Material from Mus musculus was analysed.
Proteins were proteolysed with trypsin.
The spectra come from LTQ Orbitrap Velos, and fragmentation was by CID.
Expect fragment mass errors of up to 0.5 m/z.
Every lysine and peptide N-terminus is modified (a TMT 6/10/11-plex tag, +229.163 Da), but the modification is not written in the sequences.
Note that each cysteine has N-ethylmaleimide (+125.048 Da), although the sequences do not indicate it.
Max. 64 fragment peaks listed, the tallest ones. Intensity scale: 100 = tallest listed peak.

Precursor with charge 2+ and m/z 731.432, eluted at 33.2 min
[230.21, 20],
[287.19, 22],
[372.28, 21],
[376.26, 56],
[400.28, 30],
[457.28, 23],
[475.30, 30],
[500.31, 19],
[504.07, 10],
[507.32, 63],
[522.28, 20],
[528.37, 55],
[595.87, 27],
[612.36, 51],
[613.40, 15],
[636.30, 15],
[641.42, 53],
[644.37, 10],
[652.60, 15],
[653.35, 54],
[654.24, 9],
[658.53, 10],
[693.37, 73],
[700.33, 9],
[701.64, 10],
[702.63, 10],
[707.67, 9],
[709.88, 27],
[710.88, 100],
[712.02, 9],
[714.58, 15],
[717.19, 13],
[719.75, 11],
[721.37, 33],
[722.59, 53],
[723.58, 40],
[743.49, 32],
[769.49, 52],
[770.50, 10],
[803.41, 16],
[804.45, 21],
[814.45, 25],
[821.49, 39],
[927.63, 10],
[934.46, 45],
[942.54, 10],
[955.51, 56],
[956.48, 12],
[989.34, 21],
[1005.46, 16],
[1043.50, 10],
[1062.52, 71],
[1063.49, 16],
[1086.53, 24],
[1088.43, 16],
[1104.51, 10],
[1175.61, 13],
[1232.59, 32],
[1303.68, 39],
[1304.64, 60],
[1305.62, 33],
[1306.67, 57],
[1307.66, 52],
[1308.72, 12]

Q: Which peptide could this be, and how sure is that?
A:
  GIGALQGEMK, probability 99%

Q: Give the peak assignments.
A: b1 = 287.19 | a2 = 372.28 | y1 = 376.26 | b2 = 400.28 | b3 = 457.28 | a4 = 500.31 | y2 = 507.32 | b4 = 528.37 | y3 = 636.30 | b5 = 641.42 | y4 = 693.37 | precursor-18^2 = 722.59 | b6 = 769.49 | b6 13C = 770.50 | y5-18 = 803.41 | y5-17 = 804.45 | y5 = 821.49 | y6 = 934.46 | b8 = 955.51 | b8 13C = 956.48 | y7 = 1005.46 | y8 = 1062.52 | y8 13C = 1063.49 | b9 = 1086.53 | y9 = 1175.61